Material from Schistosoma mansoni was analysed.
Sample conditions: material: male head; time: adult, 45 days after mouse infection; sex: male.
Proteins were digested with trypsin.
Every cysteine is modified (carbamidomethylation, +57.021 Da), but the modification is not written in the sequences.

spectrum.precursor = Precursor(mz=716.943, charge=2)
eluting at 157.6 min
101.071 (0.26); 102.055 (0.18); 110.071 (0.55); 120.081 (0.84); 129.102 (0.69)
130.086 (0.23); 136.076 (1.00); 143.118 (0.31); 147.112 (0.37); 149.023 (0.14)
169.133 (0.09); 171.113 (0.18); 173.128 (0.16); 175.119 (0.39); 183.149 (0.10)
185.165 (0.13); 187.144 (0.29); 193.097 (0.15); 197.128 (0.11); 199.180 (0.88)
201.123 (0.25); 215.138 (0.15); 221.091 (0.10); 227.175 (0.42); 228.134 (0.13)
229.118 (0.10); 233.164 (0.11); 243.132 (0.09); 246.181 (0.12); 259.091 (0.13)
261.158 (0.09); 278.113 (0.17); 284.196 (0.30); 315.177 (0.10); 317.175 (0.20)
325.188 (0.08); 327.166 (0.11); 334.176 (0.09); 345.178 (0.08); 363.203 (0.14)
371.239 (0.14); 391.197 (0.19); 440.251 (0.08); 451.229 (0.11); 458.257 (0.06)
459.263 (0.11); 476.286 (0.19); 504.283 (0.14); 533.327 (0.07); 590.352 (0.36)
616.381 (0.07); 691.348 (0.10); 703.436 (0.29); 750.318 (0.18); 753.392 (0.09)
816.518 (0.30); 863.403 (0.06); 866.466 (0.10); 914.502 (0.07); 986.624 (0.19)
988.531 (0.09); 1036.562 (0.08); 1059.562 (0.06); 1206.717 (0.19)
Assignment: LLGYGIIIGSSLVK (very strong, 99%)
Intensity explained: 47%
Protein: Mannose-P-dolichol utilization defect 1 protein homolog (A0A3Q0KQK4)
Residues: 38-51
Organism: Schistosoma mansoni
Measured neutral mass: 1431.871 Da
Order not fixed by the main ion series: S10-L12
Peak identities:
101.071 (0.26) ?; 102.055 (0.18) ?; 110.071 (0.55) ?; 120.081 (0.84) ?; 129.102 (0.69) y_1-H2O
130.086 (0.23) y_1-NH3; 136.076 (1.00) immonium Y; 143.118 (0.31) ?; 147.112 (0.37) y_1; 149.023 (0.14) ?
169.133 (0.09) ?; 171.113 (0.18) ?; 173.128 (0.16) ?; 175.119 (0.39) ?; 183.149 (0.10) ?
185.165 (0.13) ?; 187.144 (0.29) ?; 193.097 (0.15) ?; 197.128 (0.11) ?; 199.180 (0.88) a_2
201.123 (0.25) ?; 215.138 (0.15) ?; 221.091 (0.10) ?; 227.175 (0.42) b_2; 228.134 (0.13) ?
229.118 (0.10) ?; 233.164 (0.11) ?; 243.132 (0.09) ?; 246.181 (0.12) y_2; 259.091 (0.13) ?
261.158 (0.09) ?; 278.113 (0.17) internal-GYG; 284.196 (0.30) b_3; 315.177 (0.10) ?; 317.175 (0.20) ?
325.188 (0.08) ?; 327.166 (0.11) ?; 334.176 (0.09) internal-LGY; 345.178 (0.08) internal-IGSS; 363.203 (0.14) ?
371.239 (0.14) ?; 391.197 (0.19) internal-LGYG; 440.251 (0.08) ?; 451.229 (0.11) ?; 458.257 (0.06) ?
459.263 (0.11) ?; 476.286 (0.19) a_5; 504.283 (0.14) b_5; 533.327 (0.07) y_5; 590.352 (0.36) y_6
616.381 (0.07) ?; 691.348 (0.10) ?; 703.436 (0.29) y_7; 750.318 (0.18) ?; 753.392 (0.09) ?
816.518 (0.30) y_8; 863.403 (0.06) ?; 866.466 (0.10) ?; 914.502 (0.07) ?; 986.624 (0.19) y_10
988.531 (0.09) ?; 1036.562 (0.08) ?; 1059.562 (0.06) ?; 1206.717 (0.19) y_12